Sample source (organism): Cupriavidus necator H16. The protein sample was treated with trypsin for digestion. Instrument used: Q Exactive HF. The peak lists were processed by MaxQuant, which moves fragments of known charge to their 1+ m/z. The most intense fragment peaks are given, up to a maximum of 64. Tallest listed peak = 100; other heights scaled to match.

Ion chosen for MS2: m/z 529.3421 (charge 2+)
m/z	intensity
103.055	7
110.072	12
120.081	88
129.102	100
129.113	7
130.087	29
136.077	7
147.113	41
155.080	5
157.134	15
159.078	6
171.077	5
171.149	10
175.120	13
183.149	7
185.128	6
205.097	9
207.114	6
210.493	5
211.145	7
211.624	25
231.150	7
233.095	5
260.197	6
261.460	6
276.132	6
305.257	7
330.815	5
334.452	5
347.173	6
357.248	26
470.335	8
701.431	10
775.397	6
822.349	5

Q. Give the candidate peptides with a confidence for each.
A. KFQAILPLK
Confidence: secure, 98%
Close rivals: none close

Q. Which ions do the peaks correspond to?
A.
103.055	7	n/a
110.072	12	n/a
120.081	88	immonium F
129.102	100	y1-H2O
129.113	7	n/a
130.087	29	y1-NH3
136.077	7	n/a
147.113	41	y1
155.080	5	n/a
157.134	15	AI-CO internal
159.078	6	n/a
171.077	5	n/a
171.149	10	n/a
175.120	13	n/a
183.149	7	LP-CO internal
185.128	6	AI internal
205.097	9	n/a
207.114	6	n/a
210.493	5	n/a
211.145	7	LP internal
211.624	25	n/a
231.150	7	n/a
233.095	5	n/a
260.197	6	y2
261.460	6	n/a
276.132	6	FQ internal
305.257	7	n/a
330.815	5	n/a
334.452	5	n/a
347.173	6	FQA internal
357.248	26	y3
470.335	8	y4
701.431	10	b6
775.397	6	n/a
822.349	5	n/a

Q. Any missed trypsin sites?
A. 1 missed, following K1.

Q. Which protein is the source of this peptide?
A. DNA gyrase subunit B (gyrB, Q0KFR6), residues 467 to 475.